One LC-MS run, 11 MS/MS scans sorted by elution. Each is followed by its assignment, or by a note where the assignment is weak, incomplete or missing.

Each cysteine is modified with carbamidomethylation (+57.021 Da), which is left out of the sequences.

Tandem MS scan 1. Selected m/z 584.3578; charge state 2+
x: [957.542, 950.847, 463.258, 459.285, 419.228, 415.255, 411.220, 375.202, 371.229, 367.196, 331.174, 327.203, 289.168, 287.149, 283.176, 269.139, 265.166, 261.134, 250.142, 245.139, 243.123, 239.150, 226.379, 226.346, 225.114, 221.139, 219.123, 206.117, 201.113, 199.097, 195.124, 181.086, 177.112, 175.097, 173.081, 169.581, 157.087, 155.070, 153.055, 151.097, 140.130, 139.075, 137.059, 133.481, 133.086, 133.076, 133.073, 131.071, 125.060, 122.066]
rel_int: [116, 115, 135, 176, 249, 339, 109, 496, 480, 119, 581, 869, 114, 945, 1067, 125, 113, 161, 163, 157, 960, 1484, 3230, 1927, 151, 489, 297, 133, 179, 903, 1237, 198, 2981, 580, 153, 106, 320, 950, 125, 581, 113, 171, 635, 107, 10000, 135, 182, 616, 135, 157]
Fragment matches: none
Putative peptide: no reliable match

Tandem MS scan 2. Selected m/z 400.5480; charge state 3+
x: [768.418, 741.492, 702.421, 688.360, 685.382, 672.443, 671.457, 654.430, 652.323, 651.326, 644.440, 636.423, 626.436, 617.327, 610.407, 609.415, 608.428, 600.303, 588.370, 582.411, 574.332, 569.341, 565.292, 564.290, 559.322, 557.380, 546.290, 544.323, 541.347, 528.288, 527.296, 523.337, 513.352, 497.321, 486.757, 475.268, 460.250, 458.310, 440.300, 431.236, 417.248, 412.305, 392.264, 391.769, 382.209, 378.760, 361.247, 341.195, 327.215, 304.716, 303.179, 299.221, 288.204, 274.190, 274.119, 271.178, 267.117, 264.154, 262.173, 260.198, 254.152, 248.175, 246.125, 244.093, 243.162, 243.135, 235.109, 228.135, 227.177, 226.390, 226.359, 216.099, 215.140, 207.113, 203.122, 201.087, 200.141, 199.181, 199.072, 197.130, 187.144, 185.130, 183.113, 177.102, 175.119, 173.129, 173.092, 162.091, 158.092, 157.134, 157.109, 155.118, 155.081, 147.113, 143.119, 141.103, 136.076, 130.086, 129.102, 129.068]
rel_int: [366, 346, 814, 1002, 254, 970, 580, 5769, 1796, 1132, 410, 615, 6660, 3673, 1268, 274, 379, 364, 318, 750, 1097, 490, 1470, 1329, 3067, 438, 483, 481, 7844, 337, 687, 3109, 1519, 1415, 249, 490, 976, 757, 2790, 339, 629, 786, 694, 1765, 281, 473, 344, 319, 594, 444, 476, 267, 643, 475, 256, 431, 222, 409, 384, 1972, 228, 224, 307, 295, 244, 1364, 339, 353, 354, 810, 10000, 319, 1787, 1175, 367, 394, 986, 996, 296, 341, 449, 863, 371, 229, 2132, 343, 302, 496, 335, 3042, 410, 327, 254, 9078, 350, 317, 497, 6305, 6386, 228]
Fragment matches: y1-H2O = 157.109 | y1-NH3 = 158.092 | y1 = 175.119 | a2 = 200.141 | b2 = 228.135 | y4-NH3^2 = 264.154 | y2 = 303.179 | y5^2 = 341.195 | y3 = 431.236 | y8^2 = 486.757 | y4-NH3 = 527.296 | y4 = 544.323 | y6 = 768.418
Putative peptide: NIGFSHLQQR
Estimated probability: 0.90
Modified residues: none | Theoretical neutral mass: 1198.6207 Da | Protein match: Fanconi anemia group D2 protein (FANCD2, Q9BXW9) | Residues: 998-1007 | Order not shown by the fragments: N1-I2, G3-F4

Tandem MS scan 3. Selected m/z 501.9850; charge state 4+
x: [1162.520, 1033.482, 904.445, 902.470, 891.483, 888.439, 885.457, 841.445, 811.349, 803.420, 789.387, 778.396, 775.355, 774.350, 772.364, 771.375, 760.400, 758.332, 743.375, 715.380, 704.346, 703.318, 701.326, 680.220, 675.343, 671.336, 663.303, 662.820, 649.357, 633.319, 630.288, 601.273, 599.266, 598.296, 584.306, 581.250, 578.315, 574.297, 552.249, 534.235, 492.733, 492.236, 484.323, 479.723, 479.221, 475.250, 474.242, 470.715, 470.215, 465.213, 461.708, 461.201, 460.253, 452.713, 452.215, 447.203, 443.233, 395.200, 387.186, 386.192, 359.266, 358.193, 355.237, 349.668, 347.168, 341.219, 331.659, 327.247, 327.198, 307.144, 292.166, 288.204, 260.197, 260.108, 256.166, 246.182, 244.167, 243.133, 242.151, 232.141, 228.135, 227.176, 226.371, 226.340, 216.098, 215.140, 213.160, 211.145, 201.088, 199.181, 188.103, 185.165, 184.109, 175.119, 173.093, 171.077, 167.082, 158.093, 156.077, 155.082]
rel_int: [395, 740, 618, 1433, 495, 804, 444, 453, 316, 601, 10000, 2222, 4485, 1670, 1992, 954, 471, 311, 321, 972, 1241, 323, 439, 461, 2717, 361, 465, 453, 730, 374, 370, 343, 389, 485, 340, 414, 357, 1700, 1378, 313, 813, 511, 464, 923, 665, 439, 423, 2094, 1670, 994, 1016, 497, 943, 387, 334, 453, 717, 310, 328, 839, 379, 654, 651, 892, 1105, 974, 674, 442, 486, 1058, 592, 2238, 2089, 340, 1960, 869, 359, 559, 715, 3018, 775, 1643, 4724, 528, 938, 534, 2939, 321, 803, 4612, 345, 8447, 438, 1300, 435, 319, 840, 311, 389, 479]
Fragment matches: b3-H2O^2 = 188.103 | b2 = 292.166 | y2 = 307.144 | y4-H2O = 447.203 | y4 = 465.213 | y5-H2O = 534.235 | y5 = 552.249 | b9^2 = 598.296 | b10^2 = 662.820
Putative peptide: YKTELCRPFEESGTCK
Estimated probability: 0.90
Modified residues: only the fixed ones | Theoretical neutral mass: 2003.9081 Da | Protein match: mRNA decay activator protein ZFP36L2 (ZFP36L2, P47974) | Residues: 154-169 | Order not shown by the fragments: Y1-K2, T3-F9, G13-T14, C15-K16
Apparently also in the isolation window: LLEAASVSSK, 2+, precursor 502.78. Ions: b2 = 227.176 | y6 = 578.315 | y7 = 649.357 | y8 = 778.396 | y9 = 891.483

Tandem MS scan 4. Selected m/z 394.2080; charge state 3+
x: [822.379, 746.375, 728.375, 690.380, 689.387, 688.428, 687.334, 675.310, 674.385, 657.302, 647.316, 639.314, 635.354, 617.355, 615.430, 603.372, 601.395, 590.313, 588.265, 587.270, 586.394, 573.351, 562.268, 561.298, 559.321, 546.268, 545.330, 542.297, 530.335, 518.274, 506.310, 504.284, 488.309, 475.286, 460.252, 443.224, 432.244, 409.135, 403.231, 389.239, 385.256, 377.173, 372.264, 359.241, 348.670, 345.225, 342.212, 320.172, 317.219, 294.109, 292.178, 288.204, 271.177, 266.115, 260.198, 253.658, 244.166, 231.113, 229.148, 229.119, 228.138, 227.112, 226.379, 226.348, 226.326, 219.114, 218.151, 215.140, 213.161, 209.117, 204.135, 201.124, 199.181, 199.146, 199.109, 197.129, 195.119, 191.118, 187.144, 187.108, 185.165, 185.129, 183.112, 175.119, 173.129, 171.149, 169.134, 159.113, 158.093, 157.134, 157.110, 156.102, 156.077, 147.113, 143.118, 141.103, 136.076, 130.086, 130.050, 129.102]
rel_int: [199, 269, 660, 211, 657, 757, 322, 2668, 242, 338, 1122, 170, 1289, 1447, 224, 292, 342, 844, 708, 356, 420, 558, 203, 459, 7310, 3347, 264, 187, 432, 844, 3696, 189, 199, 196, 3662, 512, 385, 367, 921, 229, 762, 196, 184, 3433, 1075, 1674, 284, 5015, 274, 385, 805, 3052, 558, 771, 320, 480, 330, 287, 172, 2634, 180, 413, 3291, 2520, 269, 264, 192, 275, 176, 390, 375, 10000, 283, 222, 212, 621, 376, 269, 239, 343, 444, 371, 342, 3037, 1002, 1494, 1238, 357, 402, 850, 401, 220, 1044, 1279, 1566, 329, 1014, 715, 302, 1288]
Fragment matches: Imm-Y = 136.076 | y1-H2O = 157.110 | y1-NH3 = 158.093 | y1 = 175.119 | b3^2 = 209.117 | y4^2 = 253.658 | y2-NH3 = 271.177 | y2 = 288.204 | a2 = 292.178 | b2 = 320.172 | y3-NH3 = 342.212 | y3 = 359.241 | y4 = 506.310 | a4 = 518.274 | b4 = 546.268 | y5 = 635.354 | a5 = 647.316 | b5-H2O = 657.302 | b5 = 675.310 | int. PEEFAL = 687.334 | b6 = 822.379
Putative peptide: RYPEEFALR
Estimated probability: 0.99
Modified residues: none | Theoretical neutral mass: 1179.6037 Da | Protein match: 6-phosphofructo-2-kinase/fructose-2,6-bisphosphatase 2 (PFKFB2, O60825) | Residues: 343-351 | Order not shown by the fragments: R1-Y2

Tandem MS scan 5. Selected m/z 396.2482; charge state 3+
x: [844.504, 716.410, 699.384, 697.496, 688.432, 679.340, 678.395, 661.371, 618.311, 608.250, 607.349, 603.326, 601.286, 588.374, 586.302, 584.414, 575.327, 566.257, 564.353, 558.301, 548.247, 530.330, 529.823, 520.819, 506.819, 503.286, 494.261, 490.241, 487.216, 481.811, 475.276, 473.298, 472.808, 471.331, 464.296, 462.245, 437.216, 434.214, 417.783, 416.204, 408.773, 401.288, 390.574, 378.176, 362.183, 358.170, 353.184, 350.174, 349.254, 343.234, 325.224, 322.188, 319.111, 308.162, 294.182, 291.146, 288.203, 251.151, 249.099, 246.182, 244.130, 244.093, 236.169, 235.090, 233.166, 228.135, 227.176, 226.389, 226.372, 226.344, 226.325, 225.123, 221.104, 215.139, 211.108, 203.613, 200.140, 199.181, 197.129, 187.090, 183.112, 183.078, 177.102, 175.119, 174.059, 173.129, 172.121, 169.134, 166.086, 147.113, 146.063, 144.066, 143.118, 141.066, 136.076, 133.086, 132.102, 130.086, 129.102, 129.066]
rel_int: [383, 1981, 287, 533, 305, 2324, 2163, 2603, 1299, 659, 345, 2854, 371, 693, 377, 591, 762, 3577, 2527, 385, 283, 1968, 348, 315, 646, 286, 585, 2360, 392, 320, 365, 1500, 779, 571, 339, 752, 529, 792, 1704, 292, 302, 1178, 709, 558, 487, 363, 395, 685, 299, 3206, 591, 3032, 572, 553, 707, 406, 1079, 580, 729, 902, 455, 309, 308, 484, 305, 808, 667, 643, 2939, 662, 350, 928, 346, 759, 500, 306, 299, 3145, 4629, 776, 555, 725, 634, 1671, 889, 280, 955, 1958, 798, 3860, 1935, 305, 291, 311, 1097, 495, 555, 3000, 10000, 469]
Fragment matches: y1-H2O = 129.102 | y1-NH3 = 130.086 | y1 = 147.113 | y3^2 = 172.121 | a2 = 197.129 | b2 = 225.123 | y4^2 = 236.169 | y2 = 246.182 | y3-H2O = 325.224 | y3 = 343.234 | y6^2 = 349.254 | b3 = 353.184 | precursor-NH3^3 = 390.574 | y7^2 = 417.783 | a4 = 462.245 | y4 = 471.331 | y8-NH3^2 = 473.298 | y8^2 = 481.811 | b4 = 490.241 | b9^2 = 520.819 | a5 = 575.327 | y5 = 584.414 | b5-NH3 = 586.302 | b5 = 603.326 | y6 = 697.496 | b6-NH3 = 699.384 | b6 = 716.410 | b7 = 844.504
Putative peptide: (pyro)-QLQHLLKPVK
Estimated probability: 0.99
Modified residues: cyclisation to pyroglutamate on the N-terminus | Theoretical neutral mass: 1185.7234 Da | Protein match: Inositol 1,4,5-trisphosphate-gated calcium channel ITPR3 (ITPR3, Q14573) | Residues: 2066-2075 | Order not shown by the fragments: Q1-L2

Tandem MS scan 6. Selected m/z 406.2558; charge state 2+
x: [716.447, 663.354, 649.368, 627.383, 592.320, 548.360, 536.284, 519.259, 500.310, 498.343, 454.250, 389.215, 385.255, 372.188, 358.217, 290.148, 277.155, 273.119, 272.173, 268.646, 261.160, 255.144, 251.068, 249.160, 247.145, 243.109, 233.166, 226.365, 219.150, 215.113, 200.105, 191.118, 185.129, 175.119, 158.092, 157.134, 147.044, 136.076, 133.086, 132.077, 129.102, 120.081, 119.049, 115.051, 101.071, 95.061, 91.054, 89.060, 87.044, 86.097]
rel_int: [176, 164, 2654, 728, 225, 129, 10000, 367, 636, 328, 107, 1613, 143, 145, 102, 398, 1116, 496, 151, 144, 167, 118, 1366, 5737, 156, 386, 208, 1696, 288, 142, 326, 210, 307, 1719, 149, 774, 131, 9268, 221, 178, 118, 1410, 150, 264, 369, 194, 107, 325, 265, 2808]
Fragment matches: Imm-L/I = 86.097 | a2 = 157.134 | y1-NH3 = 158.092 | y1 = 175.119 | b2 = 185.129 | y2-NH3 = 255.144 | y2 = 272.173 | y3 = 385.255 | y4 = 498.343 | y5 = 627.383
Putative peptide: ALEIIPR
Estimated probability: 0.35
Competing matches: ALELLPR (0.35)

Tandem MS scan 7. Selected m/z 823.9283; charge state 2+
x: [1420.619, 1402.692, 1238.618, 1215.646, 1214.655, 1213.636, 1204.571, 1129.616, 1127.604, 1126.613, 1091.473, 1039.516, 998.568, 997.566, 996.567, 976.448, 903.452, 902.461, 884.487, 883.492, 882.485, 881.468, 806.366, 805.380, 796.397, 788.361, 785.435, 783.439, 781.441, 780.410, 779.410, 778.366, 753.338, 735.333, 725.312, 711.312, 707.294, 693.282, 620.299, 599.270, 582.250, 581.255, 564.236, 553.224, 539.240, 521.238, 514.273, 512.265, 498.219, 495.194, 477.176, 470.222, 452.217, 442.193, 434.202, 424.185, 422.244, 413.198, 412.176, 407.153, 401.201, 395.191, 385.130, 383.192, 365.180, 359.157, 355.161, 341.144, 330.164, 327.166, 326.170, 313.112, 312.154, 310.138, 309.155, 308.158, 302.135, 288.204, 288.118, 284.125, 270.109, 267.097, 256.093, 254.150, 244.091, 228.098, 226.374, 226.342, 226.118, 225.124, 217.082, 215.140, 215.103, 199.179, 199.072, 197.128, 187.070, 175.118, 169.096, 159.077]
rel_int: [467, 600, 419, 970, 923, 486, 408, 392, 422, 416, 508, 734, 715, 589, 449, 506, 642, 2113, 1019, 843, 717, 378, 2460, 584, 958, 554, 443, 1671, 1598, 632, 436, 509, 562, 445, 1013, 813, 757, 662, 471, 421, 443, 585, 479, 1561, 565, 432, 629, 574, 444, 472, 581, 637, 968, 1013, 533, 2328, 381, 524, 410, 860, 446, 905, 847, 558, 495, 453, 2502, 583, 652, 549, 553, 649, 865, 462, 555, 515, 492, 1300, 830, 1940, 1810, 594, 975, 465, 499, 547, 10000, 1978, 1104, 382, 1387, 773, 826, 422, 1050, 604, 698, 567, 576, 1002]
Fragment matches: none
Putative peptide: no reliable match
Part of the spectrum fits: ASEIMVDDEELAQHPATTEDIR, 3+, precursor 824.05. Ions: b2 = 159.077 | y1 = 175.118 | b3 = 288.118 | y2 = 288.204 | b4 = 401.201 | y8 = 902.461 | y9 = 1039.516 | y11 = 1238.618

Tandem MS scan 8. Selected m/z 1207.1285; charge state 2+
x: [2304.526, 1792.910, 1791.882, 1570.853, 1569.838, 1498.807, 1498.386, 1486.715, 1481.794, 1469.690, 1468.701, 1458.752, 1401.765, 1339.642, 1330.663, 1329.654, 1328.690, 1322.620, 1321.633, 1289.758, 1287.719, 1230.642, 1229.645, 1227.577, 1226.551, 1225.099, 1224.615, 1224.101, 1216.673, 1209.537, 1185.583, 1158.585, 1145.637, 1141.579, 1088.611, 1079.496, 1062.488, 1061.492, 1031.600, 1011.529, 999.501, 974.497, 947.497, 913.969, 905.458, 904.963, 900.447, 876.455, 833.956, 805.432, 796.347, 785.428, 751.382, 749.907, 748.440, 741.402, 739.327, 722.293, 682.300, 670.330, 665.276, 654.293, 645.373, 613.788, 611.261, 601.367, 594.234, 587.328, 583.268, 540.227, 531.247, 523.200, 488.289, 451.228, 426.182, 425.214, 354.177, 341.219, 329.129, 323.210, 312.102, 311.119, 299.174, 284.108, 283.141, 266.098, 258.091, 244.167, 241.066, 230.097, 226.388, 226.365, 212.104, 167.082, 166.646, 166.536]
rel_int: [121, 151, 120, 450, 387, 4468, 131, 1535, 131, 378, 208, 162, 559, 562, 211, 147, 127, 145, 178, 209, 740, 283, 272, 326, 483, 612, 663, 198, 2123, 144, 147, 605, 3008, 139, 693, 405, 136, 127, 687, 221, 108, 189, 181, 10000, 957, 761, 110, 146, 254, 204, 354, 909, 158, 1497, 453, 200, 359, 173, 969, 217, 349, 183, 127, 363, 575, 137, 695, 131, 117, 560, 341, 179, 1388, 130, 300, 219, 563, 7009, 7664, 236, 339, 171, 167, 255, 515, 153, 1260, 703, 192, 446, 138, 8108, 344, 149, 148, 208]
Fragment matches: none
Putative peptide: no confident match

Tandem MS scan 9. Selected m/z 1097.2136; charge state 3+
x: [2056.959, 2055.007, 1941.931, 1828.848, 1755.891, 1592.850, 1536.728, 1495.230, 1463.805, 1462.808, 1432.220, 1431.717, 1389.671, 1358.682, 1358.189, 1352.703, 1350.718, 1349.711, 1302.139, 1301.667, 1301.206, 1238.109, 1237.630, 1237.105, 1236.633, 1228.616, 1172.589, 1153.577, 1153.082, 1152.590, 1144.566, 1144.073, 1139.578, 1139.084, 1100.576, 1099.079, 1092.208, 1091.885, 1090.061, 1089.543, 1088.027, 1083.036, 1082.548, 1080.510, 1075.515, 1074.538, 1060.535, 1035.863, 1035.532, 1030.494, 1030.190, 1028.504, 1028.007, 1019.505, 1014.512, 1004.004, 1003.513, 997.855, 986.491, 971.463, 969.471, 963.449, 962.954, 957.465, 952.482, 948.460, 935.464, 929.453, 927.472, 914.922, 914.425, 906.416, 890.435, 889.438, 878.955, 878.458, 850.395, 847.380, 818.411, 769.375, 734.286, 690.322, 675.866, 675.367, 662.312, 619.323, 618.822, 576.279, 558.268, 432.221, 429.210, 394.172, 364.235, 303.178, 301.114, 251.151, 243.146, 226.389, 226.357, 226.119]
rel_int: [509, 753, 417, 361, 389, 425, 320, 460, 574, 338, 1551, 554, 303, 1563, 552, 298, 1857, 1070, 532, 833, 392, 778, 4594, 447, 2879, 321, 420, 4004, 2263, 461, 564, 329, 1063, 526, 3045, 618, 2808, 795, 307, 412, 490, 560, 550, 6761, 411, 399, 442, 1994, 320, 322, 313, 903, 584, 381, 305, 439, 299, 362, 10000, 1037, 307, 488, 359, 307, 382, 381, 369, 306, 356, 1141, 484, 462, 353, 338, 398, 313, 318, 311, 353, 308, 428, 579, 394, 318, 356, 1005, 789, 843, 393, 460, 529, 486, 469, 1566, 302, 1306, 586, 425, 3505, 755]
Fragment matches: b3 = 301.114 | y2 = 303.178 | int. ILH = 364.235 | b4 = 429.210 | y3 = 432.221 | b5-H2O = 558.268 | b5 = 576.279 | y10^2 = 618.822 | y10^2+i = 619.323 | y5 = 662.312 | y11^2 = 675.367 | y11^2+i = 675.866 | b6 = 690.322 | b7 = 818.411 | y7 = 889.438 | y7+i = 890.435 | b15^2 = 914.425 | b8-H2O = 929.453 | y8-NH3 = 969.471 | y8 = 986.491 | b9 = 1075.515 | y9-NH3 = 1082.548 | b19-NH3^2 = 1144.073 | b19-NH3^2+i = 1144.566 | y10 = 1236.633 | y11 = 1349.711 | y12 = 1462.808 | y12+i = 1463.805
Putative peptide: ADNKFNKEQQNAFYEILHLPNLTEEQR
Estimated probability: 0.99
Modified residues: none | Theoretical neutral mass: 3288.6164 Da | Protein match: Immunoglobulin G-binding protein A (spa, P38507) | Residues: 270-296 | Order not shown by the fragments: A1-N3, E8-Q9, Q10-E15, H18-L19, N21-L22, T23-E24, Q26-R27

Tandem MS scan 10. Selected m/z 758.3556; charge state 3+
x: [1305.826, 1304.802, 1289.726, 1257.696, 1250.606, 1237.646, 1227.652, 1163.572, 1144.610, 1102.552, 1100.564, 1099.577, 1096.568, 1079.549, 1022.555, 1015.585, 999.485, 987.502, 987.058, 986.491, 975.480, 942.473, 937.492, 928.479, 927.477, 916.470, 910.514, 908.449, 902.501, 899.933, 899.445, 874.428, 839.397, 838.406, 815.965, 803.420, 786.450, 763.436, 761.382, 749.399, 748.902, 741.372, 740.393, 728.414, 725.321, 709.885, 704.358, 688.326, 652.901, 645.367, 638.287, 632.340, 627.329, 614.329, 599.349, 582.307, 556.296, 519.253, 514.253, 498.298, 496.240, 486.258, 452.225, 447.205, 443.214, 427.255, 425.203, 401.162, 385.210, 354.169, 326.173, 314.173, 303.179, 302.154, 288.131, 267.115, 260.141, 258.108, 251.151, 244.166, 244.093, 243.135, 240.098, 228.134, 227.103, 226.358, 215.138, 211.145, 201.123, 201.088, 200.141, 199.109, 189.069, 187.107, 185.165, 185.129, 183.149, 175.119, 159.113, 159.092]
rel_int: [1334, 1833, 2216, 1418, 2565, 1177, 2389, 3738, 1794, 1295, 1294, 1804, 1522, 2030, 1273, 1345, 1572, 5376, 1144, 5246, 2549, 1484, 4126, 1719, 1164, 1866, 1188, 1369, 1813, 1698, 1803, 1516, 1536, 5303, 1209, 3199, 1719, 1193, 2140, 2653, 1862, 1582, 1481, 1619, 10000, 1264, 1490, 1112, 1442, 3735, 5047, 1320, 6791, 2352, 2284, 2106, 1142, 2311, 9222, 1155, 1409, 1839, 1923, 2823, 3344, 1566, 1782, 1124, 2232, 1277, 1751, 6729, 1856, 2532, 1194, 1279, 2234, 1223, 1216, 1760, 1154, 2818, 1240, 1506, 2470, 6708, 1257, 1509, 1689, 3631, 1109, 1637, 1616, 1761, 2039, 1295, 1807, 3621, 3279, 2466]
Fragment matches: Imm-W = 159.092 | a2 = 159.113 | y1 = 175.119 | b2 = 187.107 | y4 = 452.225 | y6 = 638.287 | b7-H2O = 688.326 | y7 = 725.321 | y8 = 838.406 | y11 = 1163.572 | y12 = 1250.606
Putative peptide: SVTGTPYWMSPEVISGEGYGR
Estimated probability: 0.90
Modified residues: none | Theoretical neutral mass: 2272.0470 Da | Order not shown by the fragments: S1-V2, T3-M9, P11-V13, G16-E17, G18-G20

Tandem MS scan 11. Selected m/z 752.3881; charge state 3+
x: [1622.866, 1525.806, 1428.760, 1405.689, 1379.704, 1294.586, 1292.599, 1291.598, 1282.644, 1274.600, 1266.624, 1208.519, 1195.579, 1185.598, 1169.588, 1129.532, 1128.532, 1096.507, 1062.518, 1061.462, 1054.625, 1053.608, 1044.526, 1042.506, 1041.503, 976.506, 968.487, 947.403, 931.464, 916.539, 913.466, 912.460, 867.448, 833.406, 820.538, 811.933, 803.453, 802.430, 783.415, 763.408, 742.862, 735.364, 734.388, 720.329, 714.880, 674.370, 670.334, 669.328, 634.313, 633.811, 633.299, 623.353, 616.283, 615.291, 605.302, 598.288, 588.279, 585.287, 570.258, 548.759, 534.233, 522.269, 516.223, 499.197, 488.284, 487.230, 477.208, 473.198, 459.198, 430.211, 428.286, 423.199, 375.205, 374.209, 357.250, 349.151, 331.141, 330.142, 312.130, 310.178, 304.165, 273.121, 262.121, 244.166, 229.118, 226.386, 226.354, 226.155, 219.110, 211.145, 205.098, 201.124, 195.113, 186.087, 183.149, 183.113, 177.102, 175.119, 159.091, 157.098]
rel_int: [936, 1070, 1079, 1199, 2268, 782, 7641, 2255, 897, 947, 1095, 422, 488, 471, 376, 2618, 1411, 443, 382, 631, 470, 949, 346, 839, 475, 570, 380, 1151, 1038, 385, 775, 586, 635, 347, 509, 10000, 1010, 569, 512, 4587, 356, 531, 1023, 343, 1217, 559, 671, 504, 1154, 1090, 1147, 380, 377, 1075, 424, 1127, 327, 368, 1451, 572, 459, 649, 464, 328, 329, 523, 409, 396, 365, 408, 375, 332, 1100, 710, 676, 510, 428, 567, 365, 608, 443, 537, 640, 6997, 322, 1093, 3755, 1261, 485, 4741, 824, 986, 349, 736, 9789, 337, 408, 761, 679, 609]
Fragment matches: b2 = 157.098 | y2-H2O = 226.155 | y2 = 244.166 | int. GFG = 262.121 | int. SGQ = 273.121 | b3 = 304.165 | int. GSGQ = 330.142 | int. GFGS = 349.151 | y3 = 357.250 | y4 = 428.286 | b5-H2O = 430.211 | b6-H2O = 487.230 | int. PPPYD = 570.258 | a7 = 605.302 | b7-H2O = 615.291 | b7 = 633.299 | y12^2 = 714.880 | y13^2 = 763.408 | y14^2 = 811.933 | y15-NH3^2 = 867.448 | y18^2 = 976.506 | y9 = 1053.608 | y12 = 1428.760 | y13 = 1525.806 | y14 = 1622.866
Putative peptide: VGFGSGQPPPYDHLFEVALPK
Estimated probability: 0.99
Modified residues: none | Theoretical neutral mass: 2254.1423 Da | Protein match: Hamartin (TSC1, Q92574) | Residues: 594-614 | Order not shown by the fragments: V1-G2, G4-Q7, P10-D12, H13-V17, P20-K21

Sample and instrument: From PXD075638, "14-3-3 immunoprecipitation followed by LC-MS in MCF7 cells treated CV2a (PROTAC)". The sample under study is from Homo sapiens. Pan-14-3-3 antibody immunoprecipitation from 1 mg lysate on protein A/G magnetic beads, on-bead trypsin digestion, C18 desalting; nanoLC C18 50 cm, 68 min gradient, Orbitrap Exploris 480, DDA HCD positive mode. The sample: strain: MCF7; material: cells; extract: pan-14-3-3 immunoprecipitation. Digest: trypsin. The mass spectrometer used was Orbitrap Exploris 480, with HCD as the fragmentation method.